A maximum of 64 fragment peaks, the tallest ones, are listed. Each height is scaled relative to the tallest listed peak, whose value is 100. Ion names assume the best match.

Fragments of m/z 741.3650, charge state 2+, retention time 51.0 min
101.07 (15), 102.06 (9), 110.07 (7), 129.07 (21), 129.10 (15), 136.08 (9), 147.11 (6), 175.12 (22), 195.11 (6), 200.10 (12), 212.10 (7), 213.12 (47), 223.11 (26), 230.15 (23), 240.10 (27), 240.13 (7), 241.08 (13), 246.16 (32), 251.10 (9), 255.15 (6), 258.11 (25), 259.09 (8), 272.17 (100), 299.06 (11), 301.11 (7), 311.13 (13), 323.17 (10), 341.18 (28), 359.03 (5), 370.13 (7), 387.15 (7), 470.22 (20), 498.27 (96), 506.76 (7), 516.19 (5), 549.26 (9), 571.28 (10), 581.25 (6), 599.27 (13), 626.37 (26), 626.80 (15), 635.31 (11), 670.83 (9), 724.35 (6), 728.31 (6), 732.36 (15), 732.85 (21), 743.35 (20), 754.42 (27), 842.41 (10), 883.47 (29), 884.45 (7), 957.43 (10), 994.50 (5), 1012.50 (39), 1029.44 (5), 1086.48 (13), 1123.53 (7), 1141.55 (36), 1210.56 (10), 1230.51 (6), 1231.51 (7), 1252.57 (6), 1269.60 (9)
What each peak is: 175.12 y1 +R, 272.17 y2 +P, 498.27 y4 +PE, 754.42 y6 +QK, 883.47 y7 +E, 1012.50 y8 +E, 506.76 y8(2+), 1141.55 y9 +E, 571.28 y9(2+), 1269.60 y10 +Q, 670.83 y11(2+) +A, 213.12 b2 +[Formyl]-LA, 341.18 b3 +Q, 470.22 b4 +E, 599.27 b5 +E, 728.31 b6 +E, 1210.56 b10, 255.15 y2-NH3, 994.50 y8-H2O, 1123.53 y9-H2O, 1252.57 y10-NH3, 626.80 y10-NH3(2+), 195.11 b2-H2O, 323.17 b3-H2O, 581.25 b5-H2O, 732.36 precursor-H2O(2+), 732.85 precursor-NH3(2+), 200.10 int AQ, 240.10 int QE-H2O, 241.08 int EE-H2O, 258.11 int QE, 259.09 int EE, 387.15 int QEE, 516.19 int QEEE, 101.07 Imm-Q, 102.06 Imm-E
Match: [Formyl]-LAQEEEQKPEPR
P(correct): 0.85
Formula: C62H100N18O24
Calculated mass: 1480.7158 Da
Bond coverage: 9 of 11
Observed mass: 1480.715 Da
Order not shown by the fragments: Q7-K8, P9-E10

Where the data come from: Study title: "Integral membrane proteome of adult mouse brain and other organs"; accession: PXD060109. organism=Mus musculus. Sample conditions: genotype: wild type; material: kidney; extract: integral membrane fraction (carbonate-extracted); time: adult. Proteins were subjected to digestion with trypsin.